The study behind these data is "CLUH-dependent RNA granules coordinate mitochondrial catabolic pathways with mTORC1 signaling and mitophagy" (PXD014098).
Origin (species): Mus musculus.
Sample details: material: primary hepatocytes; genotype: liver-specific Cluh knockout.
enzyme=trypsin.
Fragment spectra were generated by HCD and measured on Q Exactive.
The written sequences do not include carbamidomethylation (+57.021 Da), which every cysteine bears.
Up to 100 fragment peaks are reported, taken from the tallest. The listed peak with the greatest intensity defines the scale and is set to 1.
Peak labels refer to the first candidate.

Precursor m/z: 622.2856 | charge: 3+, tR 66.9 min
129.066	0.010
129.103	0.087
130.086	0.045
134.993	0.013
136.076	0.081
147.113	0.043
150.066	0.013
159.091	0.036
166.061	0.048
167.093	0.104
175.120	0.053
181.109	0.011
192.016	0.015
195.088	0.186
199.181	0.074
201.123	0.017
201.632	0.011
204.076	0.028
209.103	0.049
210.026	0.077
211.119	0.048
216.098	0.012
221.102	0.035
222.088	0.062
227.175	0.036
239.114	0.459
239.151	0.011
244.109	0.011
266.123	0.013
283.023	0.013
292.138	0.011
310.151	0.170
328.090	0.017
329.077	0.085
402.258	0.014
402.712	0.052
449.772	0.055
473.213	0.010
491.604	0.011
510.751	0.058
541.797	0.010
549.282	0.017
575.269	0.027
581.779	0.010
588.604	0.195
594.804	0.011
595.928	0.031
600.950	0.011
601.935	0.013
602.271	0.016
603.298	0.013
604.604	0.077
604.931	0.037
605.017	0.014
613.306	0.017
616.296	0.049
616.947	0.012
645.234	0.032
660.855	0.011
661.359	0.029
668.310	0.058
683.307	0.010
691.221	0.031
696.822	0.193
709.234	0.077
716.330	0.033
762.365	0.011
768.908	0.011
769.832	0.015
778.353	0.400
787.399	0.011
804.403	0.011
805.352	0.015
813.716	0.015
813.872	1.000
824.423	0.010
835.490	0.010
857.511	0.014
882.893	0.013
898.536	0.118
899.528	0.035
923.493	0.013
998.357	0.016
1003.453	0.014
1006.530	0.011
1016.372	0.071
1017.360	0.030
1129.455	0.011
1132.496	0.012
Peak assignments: y1 = 175.120 | y3 = 402.258 | y3^2+ = 201.632 | y7^2+ = 402.712 | y9^2+ = 510.751 | y10^2+ = 575.269 | y11^2+ = 668.310 | y12^2+ = 696.822 | y13^2+ = 778.353 | y14^2+ = 813.872 | y15^3+ = 588.604 | b2 = 239.114 | b3 = 310.151 | b4 = 473.213 | y13-NH3^2+ = 769.832 | y14-NH3^2+ = 805.352 | b2-H2O = 221.102 | b3-H2O = 292.138 | a2 = 211.119 | int. HA-CO = 181.109 | int. HA = 209.103 | int. GW = 244.109 | Y immonium = 136.076 | W immonium = 159.091
Proposed peptides:
* THAYGWESEAAMERAR [0.99]
Monoisotopic mass: 1863.8322 Da
Mass error: +1.5 ppm
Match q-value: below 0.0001
Source protein: Cysteine desulfurase (Nfs1, Q9Z1J3)
Species: Mus musculus